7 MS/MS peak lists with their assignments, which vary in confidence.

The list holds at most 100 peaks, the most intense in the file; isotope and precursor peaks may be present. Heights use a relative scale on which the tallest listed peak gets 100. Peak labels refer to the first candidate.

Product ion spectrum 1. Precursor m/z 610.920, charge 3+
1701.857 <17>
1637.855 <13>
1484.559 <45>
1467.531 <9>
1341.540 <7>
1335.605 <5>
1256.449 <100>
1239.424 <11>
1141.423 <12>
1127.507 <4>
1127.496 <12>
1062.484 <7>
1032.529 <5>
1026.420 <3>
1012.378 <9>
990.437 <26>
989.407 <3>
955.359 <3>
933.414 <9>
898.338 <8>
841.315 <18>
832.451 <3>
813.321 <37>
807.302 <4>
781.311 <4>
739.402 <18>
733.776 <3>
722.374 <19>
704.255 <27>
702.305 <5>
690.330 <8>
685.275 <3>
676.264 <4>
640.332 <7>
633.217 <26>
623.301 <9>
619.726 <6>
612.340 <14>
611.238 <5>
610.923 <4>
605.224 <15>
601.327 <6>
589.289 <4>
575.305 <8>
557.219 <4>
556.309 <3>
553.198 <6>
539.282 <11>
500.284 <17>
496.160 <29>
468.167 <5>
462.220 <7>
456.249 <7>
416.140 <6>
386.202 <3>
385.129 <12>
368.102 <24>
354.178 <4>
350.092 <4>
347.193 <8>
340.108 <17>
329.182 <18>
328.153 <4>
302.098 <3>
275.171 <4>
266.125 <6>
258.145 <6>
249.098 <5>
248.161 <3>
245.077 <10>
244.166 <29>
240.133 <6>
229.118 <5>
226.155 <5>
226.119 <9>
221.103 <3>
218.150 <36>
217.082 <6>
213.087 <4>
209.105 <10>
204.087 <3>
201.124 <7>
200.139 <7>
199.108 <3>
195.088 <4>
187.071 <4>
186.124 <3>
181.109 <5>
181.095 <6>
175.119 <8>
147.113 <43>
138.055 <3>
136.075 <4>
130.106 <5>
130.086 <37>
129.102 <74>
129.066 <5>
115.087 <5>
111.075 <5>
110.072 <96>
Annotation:
  147.113 y1 +K
  218.150 y2 +A
  347.193 y3 +E
  462.220 y4 +D
  575.305 y5 +I
  690.330 y6 +D
  933.414 y9 +GGE
  990.437 y10 +G
  1127.496 y11 +H
  368.102 b3 +C[+39.9949]SH
  496.160 b4 +Q
  633.217 b5 +H
  704.255 b6 +A
  841.315 b7 +H
  898.338 b8 +G
  955.359 b9 +G
  1012.378 b10 +G
  1141.423 b11 +E
  1256.449 b12 +D
  685.275 b13++ +I
  1484.559 b14 +D
  807.302 b15++ +E
  129.102 y1-H2O
  130.086 y1-NH3
  200.139 y2-H2O
  201.124 y2-NH3
  329.182 y3-H2O
  350.092 b3-H2O
  1239.424 b12-NH3
  619.726 b12-H2O++
  676.264 b13-H2O++
  1467.531 b14-NH3
  733.776 b14-H2O++
  340.108 a3
  468.167 a4
  605.224 a5
  813.321 a7
  610.923 parent+++
  181.109 internal HA-CO
  187.071 internal GE
  195.088 internal HG
  209.105 internal HA
  217.082 internal ED-CO
  229.118 internal DI
  245.077 internal ED
  266.125 internal HQ
  302.098 internal GED
  110.072 imm(H)
  111.075 imm(H) isotope
  130.106 y1-H2O isotope
Assignment: C[+39.9949]SHQHAHGGGEDIDEAK (0.70)

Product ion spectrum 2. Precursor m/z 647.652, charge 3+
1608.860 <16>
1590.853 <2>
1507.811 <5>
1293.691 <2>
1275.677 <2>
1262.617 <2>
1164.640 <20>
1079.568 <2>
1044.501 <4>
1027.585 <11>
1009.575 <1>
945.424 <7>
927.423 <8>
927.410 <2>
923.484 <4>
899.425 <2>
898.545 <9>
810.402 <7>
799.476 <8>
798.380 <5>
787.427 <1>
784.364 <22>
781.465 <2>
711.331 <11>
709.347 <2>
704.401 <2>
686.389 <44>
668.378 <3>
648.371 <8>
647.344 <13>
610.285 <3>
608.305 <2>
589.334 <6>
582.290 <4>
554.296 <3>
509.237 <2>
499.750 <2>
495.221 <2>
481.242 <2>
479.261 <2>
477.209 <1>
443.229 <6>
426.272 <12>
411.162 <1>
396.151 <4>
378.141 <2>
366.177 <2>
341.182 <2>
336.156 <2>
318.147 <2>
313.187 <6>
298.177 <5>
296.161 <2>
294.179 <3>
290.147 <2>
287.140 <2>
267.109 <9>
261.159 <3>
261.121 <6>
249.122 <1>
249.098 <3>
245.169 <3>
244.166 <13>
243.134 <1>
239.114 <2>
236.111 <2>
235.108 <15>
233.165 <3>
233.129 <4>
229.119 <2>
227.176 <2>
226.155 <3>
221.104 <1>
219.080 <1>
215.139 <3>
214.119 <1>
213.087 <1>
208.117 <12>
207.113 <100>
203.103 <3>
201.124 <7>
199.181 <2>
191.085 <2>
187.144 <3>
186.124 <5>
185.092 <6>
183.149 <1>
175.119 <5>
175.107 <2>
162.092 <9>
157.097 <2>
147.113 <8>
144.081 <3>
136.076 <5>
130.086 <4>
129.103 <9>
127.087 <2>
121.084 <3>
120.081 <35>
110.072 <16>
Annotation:
  147.113 y1 +K
  244.166 y2 +P
  411.162 y3 +S[+79.9663]
  784.364 y6 +PYL
  1262.617 y10
  235.108 b2 +SF
  336.156 b3 +T
  945.424 b8
  1044.501 b9 +V
  709.347 b12++ +LPY
  129.103 y1-H2O
  130.086 y1-NH3
  226.155 y2-H2O
  313.187 y3-H3PO4
  157.097 y3-H3PO4++
  426.272 y4-H3PO4
  589.334 y5-H3PO4
  686.389 y6-H3PO4
  799.476 y7-H3PO4
  898.545 y8-H3PO4
  1027.585 y9-H3PO4
  1164.640 y10-H3PO4
  1293.691 y11-H3PO4
  1507.811 y13-H3PO4
  1608.860 y14-H3PO4
  318.147 b3-H2O
  798.380 b7-H2O
  927.423 b8-H2O
  207.113 a2
  175.107 internal TT-CO
  185.092 internal TT-H2O
  187.144 internal TI-CO
  201.124 internal EV-CO
  203.103 internal TT
  215.139 internal TI
  229.119 internal EV
  233.129 internal PY-CO
  239.114 internal EH-CO
  243.134 internal IE
  249.098 internal EH-H2O
  249.122 internal FT
  261.121 internal PY
  267.109 internal EH
  366.177 internal HEV
  378.141 internal LS[+79.9663]P
  396.151 internal EHE
  479.261 internal HEVL
  481.242 internal TIEH
  495.221 internal EHEV
  509.237 internal IEHE
  110.072 imm(H)
  120.081 imm(F)
  136.076 imm(Y)
  121.084 imm(F) isotope
  208.117 a2 isotope
  236.111 b2 isotope
  245.169 y2 isotope
Assignment: SFTTIEHEVLPYLS[+79.9663]PK (0.99)

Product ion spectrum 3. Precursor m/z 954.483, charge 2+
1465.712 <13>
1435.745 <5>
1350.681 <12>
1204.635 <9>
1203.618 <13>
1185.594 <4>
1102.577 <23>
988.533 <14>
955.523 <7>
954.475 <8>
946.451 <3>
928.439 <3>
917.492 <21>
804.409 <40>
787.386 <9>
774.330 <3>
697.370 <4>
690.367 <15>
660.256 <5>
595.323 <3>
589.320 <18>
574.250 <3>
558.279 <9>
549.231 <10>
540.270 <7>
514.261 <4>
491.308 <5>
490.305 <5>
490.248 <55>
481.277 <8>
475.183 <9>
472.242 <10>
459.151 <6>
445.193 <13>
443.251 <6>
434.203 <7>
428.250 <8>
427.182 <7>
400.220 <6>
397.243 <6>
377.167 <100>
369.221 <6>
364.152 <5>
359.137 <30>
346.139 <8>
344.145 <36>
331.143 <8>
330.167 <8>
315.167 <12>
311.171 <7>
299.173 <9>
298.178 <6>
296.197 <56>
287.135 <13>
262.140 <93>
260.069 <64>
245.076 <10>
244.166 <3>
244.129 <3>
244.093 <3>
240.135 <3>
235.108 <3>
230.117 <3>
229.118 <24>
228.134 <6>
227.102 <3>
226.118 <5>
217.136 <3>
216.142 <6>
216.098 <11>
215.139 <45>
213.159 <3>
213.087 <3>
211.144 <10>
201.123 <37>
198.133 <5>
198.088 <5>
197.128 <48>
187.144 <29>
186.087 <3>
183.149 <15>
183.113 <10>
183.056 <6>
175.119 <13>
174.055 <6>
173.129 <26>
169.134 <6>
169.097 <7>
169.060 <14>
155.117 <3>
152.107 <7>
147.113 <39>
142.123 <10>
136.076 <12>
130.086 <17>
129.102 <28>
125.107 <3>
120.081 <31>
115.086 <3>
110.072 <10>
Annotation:
  147.113 y1 +K
  262.140 y2 +D
  377.167 y3 +N[+0.9840]
  490.248 y4 +I
  589.320 y5 +V
  690.367 y6 +T
  804.409 y7 +N
  917.492 y8 +I
  988.533 y9 +A
  1102.577 y10 +N
  1203.618 y11 +T
  1350.681 y12 +F
  1465.712 y13 +D
  215.139 b2 +LT
  443.251 b4 +VE
  558.279 b5 +D
  129.102 y1-H2O
  130.086 y1-NH3
  244.129 y2-H2O
  472.242 y4-H2O
  787.386 y7-NH3
  1185.594 y11-H2O
  197.128 b2-H2O
  296.197 b3-H2O
  540.270 b5-H2O
  187.144 a2
  173.129 internal TV-CO
  183.113 internal TV-H2O
  186.087 internal NA
  198.088 internal TN-H2O
  201.123 internal TV
  213.159 internal VI
  216.098 internal TN
  228.134 internal IN
  229.118 internal VE
  245.076 internal ED
  287.135 internal TNA
  299.173 internal NAI
  315.167 internal NTV
  330.167 internal TVE
  344.145 internal VED
  346.139 internal DFT-H2O
  364.152 internal DFT
  400.220 internal TNAI
  428.250 internal INTV
  434.203 internal FTNA
  445.193 internal TVED
  120.081 imm(F)
  198.133 b2-H2O isotope
  216.142 b2 isotope
Assignment: LTVEDFTNAINTVIN[+0.9840]DK (0.99)

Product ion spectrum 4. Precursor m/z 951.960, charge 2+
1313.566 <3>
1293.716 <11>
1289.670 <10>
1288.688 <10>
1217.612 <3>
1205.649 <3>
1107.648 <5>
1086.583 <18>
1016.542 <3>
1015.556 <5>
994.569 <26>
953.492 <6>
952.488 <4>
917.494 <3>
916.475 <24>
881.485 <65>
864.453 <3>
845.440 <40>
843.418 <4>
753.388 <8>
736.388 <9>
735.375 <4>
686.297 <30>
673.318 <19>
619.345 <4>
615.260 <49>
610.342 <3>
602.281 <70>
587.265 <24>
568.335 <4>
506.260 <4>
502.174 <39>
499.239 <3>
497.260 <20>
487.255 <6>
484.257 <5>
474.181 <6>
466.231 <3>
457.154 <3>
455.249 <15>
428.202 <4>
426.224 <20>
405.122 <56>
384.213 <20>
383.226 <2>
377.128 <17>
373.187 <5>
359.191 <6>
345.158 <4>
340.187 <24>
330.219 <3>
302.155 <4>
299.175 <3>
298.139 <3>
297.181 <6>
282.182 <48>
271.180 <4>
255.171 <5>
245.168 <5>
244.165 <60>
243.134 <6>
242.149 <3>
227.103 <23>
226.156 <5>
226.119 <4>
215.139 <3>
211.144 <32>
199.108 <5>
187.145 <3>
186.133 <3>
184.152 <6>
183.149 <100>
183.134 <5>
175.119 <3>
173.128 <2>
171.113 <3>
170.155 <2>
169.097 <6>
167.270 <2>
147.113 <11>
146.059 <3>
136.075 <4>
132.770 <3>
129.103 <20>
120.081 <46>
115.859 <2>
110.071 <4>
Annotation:
  147.113 y1 +K
  244.165 y2 +P
  359.191 y3 +D
  506.260 y4 +F
  619.345 y5 +L
  845.440 y7 +PE
  916.475 y8 +A
  1015.556 y9 +V
  1086.583 y10 +A
  1217.612 y11 +M
  405.122 b3 +C[+57.0215]N[-17.0265]F
  502.174 b4 +P
  615.260 b5 +I
  686.297 b6 +A
  129.103 y1-H2O
  226.156 y2-H2O
  377.128 a3
  474.181 a4
  587.265 a5
  242.149 internal AVA
  282.182 internal PIA
  298.139 internal APE
  302.155 internal MAV
  340.187 internal PEL
  373.187 internal AMAV
  484.257 internal PIAMA
  487.255 internal PELF
  602.281 internal PELFD
  120.081 imm(F)
  245.168 y2 isotope
Assignment: C[+57.0215]N[-17.0265]FPIAMAVAPELFDPK (0.75)

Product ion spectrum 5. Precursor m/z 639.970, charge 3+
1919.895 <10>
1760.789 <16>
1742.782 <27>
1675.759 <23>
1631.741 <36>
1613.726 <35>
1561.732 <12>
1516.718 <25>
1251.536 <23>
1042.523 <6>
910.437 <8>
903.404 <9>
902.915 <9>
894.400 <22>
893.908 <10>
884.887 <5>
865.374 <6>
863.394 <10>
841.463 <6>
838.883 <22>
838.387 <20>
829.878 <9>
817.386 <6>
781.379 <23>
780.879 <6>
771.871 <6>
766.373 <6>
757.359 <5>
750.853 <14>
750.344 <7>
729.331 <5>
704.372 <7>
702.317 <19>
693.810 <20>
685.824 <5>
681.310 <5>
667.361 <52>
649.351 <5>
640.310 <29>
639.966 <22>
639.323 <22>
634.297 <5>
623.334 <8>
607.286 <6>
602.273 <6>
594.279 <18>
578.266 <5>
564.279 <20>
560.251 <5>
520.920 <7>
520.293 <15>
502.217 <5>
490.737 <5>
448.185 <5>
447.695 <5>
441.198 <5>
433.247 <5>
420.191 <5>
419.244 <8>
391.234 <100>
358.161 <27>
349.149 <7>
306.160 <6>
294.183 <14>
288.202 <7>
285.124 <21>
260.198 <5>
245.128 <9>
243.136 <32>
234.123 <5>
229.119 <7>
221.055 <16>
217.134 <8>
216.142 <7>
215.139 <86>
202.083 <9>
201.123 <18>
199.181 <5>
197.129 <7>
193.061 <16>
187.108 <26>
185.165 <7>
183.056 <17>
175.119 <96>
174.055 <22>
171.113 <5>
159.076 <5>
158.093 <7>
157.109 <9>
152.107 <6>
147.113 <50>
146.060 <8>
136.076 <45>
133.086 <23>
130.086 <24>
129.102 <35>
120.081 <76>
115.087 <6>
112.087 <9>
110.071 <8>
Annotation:
  175.119 y1 +R
  306.160 y2 +M
  419.244 y3 +L
  520.293 y4 +T
  667.361 y5 +F
  910.437 y7 +QD
  780.879 y13++
  520.920 y13+++
  1675.759 y14 +D
  838.387 y14++
  902.915 y15++ +E
  602.273 y15+++
  243.136 b2 +LE
  358.161 b3 +D
  1251.536 b11
  157.109 y1-H2O
  158.093 y1-NH3
  649.351 y5-H2O
  771.871 y13-H2O++
  829.878 y14-NH3++
  893.908 y15-H2O++
  894.400 y15-NH3++
  215.139 a2
  634.297 parent-NH3+++
  639.966 parent+++
  112.087 imm(R-NH3)
  120.081 imm(F)
  216.142 a2 isotope
  838.883 y14++ isotope
Assignment: LEDLSEAIVQDFTLMR plus a calcium ion in place of two protons (+37.947 Da), site not determined (0.90)

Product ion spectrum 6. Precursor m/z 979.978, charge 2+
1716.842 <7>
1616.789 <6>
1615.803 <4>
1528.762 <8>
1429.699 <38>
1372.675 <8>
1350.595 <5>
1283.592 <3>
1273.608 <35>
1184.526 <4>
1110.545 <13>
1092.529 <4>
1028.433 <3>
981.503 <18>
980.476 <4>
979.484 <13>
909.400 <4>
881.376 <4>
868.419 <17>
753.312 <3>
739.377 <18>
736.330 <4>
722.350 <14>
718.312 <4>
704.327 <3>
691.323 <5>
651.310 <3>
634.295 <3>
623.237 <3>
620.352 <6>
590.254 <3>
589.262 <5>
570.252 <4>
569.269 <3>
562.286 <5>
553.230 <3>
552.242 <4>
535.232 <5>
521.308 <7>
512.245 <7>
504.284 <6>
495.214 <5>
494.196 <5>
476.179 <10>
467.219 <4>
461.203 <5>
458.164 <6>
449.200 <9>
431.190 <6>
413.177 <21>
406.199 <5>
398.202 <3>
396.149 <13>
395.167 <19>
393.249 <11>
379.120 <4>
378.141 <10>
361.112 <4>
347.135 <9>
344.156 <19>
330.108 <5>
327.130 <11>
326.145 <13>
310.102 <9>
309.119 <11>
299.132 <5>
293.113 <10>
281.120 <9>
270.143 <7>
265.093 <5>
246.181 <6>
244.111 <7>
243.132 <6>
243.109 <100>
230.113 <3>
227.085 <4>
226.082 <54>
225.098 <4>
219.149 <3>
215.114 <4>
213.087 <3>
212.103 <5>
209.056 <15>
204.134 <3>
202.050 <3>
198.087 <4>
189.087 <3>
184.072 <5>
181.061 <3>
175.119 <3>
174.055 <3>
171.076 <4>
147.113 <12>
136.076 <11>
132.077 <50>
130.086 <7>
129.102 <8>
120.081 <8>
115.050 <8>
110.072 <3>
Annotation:
  147.113 y1 +K
  246.181 y2 +V
  393.249 y3 +F
  521.308 y4 +Q
  739.377 y5 +W[+31.9898]
  868.419 y6 +E
  1110.545 y8 +EL
  1273.608 y9 +Y
  1372.675 y10 +V
  1429.699 y11 +G
  1528.762 y12 +V
  1615.803 y13 +S
  1716.842 y14 +T
  243.109 b2 +NQ
  344.156 b3 +T
  431.190 b4 +S
  129.102 y1-H2O
  130.086 y1-NH3
  504.284 y4-NH3
  722.350 y5-NH3
  1092.529 y8-H2O
  225.098 b2-H2O
  226.082 b2-NH3
  326.145 b3-H2O
  327.130 b3-NH3
  413.177 b4-H2O
  512.245 b5-H2O
  569.269 b6-H2O
  570.252 b6-NH3
  215.114 a2
  171.076 internal TS-H2O
  189.087 internal TS
  212.103 internal QT-H2O
  230.113 internal QT
  243.132 internal EL
  293.113 internal YE
  347.135 internal W[+31.9898]Q
  406.199 internal YEL
  449.200 internal GVYE
  458.164 internal EW[+31.9898]Q-H2O
  461.203 internal LEW[+31.9898]
  476.179 internal EW[+31.9898]Q
  589.262 internal LEW[+31.9898]Q
  120.081 imm(F)
  136.076 imm(Y)
  227.085 b2-NH3 isotope
  244.111 b2 isotope
Assignment: NQTSVGVYELEW[+31.9898]QFVK (0.90)

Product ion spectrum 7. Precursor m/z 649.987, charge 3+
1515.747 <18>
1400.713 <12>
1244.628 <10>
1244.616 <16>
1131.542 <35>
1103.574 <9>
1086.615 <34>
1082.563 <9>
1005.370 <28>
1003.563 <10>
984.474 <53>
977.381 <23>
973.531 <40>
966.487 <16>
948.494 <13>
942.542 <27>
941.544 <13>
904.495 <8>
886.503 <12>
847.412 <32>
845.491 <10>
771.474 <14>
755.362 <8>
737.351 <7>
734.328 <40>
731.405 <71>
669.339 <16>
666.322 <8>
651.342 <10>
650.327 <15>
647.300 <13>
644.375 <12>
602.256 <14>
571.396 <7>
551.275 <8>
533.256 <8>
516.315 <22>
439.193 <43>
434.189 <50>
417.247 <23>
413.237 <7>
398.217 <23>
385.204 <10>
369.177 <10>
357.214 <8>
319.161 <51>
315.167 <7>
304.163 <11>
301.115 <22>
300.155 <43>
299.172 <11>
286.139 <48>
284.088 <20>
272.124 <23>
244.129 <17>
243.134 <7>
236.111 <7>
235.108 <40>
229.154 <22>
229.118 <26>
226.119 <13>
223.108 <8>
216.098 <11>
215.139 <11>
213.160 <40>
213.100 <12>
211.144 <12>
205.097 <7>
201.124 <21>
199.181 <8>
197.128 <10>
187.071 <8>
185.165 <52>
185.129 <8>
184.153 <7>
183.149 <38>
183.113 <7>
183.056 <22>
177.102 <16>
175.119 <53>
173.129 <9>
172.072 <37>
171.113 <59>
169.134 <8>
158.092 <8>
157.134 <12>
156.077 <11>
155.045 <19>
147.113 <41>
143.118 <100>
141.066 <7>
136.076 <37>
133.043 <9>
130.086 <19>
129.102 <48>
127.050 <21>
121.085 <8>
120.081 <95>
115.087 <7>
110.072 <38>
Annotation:
  147.113 y1 +K
  319.161 y3 +GD
  434.189 y4 +N[+0.9840]
  533.256 y5 +V
  647.300 y6 +N
  734.328 y7 +S
  847.412 y8 +I
  984.474 y9 +H
  1131.542 y10 +F
  1244.628 y11 +L
  1400.713 y13 +GV
  1515.747 y14 +D
  171.113 b2 +VA
  286.139 b3 +D
  551.275 b10++
  129.102 y1-H2O
  130.086 y1-NH3
  244.129 y2-H2O
  143.118 a2
  272.124 internal DGV
  315.167 internal ISN
  398.217 internal LFH
  417.247 internal GVLF
  110.072 imm(H)
  120.081 imm(F)
  121.085 imm(F) isotope
Assignment: VADFDGVLFHISNVN[+0.9840]GDK (0.99)

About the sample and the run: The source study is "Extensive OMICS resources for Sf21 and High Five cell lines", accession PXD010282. The study covers Spodoptera frugiperda and Trichoplusia ni. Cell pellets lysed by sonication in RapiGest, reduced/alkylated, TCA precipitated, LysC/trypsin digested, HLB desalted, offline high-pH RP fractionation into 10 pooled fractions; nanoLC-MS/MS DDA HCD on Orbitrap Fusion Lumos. The sample was digested using trypsin. Processing: isotope clusters collapsed and converted to charge 1; other peaks left as measured.